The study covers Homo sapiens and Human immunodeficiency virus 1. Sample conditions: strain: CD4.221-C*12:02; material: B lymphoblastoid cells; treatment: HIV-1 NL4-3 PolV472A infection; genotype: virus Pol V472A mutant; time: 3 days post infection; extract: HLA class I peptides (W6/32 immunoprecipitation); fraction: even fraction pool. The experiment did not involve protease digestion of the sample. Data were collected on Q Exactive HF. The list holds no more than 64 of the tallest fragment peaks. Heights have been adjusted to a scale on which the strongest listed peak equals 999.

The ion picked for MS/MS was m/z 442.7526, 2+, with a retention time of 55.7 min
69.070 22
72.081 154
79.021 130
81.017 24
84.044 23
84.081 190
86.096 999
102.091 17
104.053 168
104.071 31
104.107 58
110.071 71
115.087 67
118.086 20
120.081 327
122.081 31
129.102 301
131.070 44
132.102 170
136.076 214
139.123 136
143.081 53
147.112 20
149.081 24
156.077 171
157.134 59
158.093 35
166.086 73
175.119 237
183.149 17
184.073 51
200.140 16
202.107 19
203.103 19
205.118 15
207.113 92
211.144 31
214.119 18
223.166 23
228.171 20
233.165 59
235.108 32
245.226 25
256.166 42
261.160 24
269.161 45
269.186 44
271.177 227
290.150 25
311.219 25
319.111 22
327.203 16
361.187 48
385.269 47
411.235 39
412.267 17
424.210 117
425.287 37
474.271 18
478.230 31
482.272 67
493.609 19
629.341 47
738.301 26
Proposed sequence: AALFAAAIH 50%; else AAIFAAAIH 50%
Leucine and isoleucine cannot be told apart here.
Precursor neutral mass: 883.491 Da
Marked peaks (first sequence):
immonium L/I	86.096
immonium F	120.081
y1	156.077
immonium H	110.071
a2	115.087
y5	482.272
b2	143.081
int(FAAA)	361.187
y6	629.341
y2	269.161
b3	256.166
y4	411.235
int(FAA)	290.150
a3	228.171
int(AAA)	214.119
b5	474.271
int(AAAI)	327.203